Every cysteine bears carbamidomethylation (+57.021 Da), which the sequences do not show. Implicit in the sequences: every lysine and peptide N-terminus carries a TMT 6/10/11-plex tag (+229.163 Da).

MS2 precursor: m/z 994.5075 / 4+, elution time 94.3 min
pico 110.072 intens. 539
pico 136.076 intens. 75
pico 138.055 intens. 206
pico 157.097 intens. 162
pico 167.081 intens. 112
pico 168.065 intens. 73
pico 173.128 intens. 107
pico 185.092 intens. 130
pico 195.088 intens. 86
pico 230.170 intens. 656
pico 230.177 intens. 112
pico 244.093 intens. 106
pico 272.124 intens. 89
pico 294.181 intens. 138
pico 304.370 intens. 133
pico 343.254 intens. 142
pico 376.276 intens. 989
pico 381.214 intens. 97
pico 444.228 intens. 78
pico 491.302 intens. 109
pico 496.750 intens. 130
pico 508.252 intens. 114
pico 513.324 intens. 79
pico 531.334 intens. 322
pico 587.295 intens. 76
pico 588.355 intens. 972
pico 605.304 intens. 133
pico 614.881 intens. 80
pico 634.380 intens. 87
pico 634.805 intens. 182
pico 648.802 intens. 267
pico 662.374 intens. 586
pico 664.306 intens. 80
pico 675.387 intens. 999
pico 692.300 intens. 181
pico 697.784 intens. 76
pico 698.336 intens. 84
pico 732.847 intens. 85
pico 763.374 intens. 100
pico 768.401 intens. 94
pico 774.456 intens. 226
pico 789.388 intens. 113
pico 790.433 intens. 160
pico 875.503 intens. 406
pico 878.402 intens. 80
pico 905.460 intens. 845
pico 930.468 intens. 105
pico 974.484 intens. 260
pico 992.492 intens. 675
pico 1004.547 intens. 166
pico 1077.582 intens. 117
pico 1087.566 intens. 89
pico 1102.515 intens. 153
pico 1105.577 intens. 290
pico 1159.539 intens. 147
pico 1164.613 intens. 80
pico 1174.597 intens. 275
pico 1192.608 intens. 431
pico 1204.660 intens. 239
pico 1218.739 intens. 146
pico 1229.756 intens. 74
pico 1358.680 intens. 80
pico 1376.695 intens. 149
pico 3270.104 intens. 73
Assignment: LSTMQDSLSPSPPVSSHPLDGDGHVSLETVSPDK
Certainty: 0.99
Calculated monoisotopic mass: 3973.9985 Da | Precursor mass error: +0.6 ppm | Explained intensity: 78% | Cleavages seen: 17 of 33 | Species: Homo sapiens | Neutral mass: 3974.001 Da | Order not fixed by the main ion series: S2-T3, P10-S11, P12-V25, S26-L27
Ions assigned: 376.276 -> y1, 491.302 -> y2, 588.355 -> y3, 675.387 -> y4, 774.456 -> y5, 875.503 -> y6, 1004.547 -> y7, 1204.660 -> y9, 343.254 -> b1, 531.334 -> b3, 662.374 -> b4, 790.433 -> b5, 905.460 -> b6, 992.492 -> b7, 1105.577 -> b8, 1192.608 -> b9, 1376.695 -> b11, 513.324 -> b3-H2O, 974.484 -> b7-H2O, 1087.566 -> b8-H2O, 1174.597 -> b9-H2O, 1358.680 -> b11-H2O, 634.380 -> a4, 1077.582 -> a8, 1164.613 -> a9, 157.097 -> internal-SP-CO, 167.081 -> internal-SP-H2O, 185.092 -> internal-SP, 195.088 -> internal-GH, 244.093 -> internal-QD, 272.124 -> internal-SPS, 294.181 -> internal-PPV, 381.214 -> internal-SPPV, 508.252 -> internal-PVSSH, 605.304 -> internal-PPVSSH, 110.072 -> immonium H, 230.170 -> cleaved tag

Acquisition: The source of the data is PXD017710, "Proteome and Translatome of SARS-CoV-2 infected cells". Source species: Homo sapiens. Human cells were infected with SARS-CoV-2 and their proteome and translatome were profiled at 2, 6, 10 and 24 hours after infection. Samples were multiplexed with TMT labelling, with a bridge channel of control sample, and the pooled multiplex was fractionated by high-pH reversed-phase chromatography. Sample details: run type: fraction series; material: cells; fraction: 7. The proteins underwent trypsin digestion. Instrument used: Q Exactive HF. Fragmentation used: HCD.